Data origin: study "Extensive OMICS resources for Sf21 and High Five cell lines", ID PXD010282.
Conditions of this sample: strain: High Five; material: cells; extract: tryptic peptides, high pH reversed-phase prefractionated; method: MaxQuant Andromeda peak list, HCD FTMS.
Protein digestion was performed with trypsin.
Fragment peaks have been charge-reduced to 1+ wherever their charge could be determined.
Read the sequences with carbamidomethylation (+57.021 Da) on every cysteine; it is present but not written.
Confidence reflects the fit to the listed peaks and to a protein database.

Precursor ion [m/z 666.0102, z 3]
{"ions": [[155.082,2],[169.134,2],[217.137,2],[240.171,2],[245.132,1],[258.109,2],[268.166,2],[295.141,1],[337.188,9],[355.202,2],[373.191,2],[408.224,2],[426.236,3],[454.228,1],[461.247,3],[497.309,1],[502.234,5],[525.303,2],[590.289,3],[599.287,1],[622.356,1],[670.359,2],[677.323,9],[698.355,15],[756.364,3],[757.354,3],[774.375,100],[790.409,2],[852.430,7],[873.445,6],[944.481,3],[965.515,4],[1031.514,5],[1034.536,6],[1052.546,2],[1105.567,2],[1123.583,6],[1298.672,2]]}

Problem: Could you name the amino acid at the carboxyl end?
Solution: Arginine [R].

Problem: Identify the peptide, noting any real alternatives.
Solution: LMQEPVPGISAVPSETNAR
Match confidence: confident, 99%

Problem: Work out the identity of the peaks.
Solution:
- 461.247: y(4)
- 590.289: y(5)
- 677.323: y(6)
- 774.375: y(7)
- 873.445: y(8)
- 944.481: y(9)
- 1031.514: y(10)
- 1298.672: y(13)
- 245.132: b(2)
- 373.191: b(3)
- 502.234: b(4)
- 599.287: b(5)
- 698.355: b(6)
- 852.430: b(8)
- 965.515: b(9)
- 1052.546: b(10)
- 1123.583: b(11)
- 756.364: y(7)-H2O
- 757.354: y(7)-NH3
- 1034.536: b(10)-H2O
- 1105.567: b(11)-H2O
- 217.137: a(2)
- 670.359: a(6)
- 155.082: PG internal
- 258.109: QE internal
- 268.166: PGI internal
- 426.236: PGISA internal
- 454.228: QEPV internal
- 525.303: PGISAV internal

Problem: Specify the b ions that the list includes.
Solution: b2, b3, b4, b5, b6, b8, b9, b10 and b11.

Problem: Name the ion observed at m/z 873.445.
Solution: The ion at m/z 873.445 is y(8), corresponding to the last 8 residues (VPSETNAR), charge 1+.

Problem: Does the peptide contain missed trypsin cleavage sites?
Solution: No site was missed.